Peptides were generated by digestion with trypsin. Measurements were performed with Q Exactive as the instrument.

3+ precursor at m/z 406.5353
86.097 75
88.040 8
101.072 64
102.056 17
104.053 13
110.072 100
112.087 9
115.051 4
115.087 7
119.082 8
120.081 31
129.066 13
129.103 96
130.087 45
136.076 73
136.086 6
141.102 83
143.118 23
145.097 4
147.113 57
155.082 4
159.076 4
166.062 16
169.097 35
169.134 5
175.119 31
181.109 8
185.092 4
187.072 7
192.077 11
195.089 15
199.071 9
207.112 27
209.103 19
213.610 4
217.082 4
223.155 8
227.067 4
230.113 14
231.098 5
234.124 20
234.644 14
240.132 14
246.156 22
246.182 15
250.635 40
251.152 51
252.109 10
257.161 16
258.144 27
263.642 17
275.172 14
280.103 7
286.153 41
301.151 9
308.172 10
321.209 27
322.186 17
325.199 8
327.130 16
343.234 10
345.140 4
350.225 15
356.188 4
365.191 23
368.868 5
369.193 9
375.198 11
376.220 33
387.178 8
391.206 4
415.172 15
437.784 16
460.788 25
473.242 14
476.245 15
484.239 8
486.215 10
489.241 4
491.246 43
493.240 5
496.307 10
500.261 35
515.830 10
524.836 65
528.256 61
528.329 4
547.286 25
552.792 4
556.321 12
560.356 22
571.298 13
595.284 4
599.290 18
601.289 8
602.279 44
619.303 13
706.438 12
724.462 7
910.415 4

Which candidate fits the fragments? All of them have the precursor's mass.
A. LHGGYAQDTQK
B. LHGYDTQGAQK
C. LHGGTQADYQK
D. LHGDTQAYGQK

A (LHGGYAQDTQK).

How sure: 99%
Fragment assignments: 86.097 -> Imm-L/I, 88.040 -> Imm-D, 101.072 -> Imm-Q, 110.072 -> Imm-H, 129.103 -> y1-H2O, 130.087 -> y1-NH3, 136.076 -> Imm-Y, 147.113 -> y1, 223.155 -> a2, 251.152 -> b2, 252.109 -> int. HGG, 257.161 -> y2-H2O, 258.144 -> y2-NH3, 275.172 -> y2, 301.151 -> y5-H2O++, 308.172 -> b3, 327.130 -> int. QDT-H2O, 345.140 -> int. QDT, 365.191 -> b4, 376.220 -> y3, 415.172 -> int. HGGY, 473.242 -> y4-H2O, 491.246 -> y4, 500.261 -> a5, 528.256 -> b5, 571.298 -> a6, 599.290 -> b6, 601.289 -> y5-H2O, 602.279 -> y5-NH3, 619.303 -> y5, 910.415 -> y8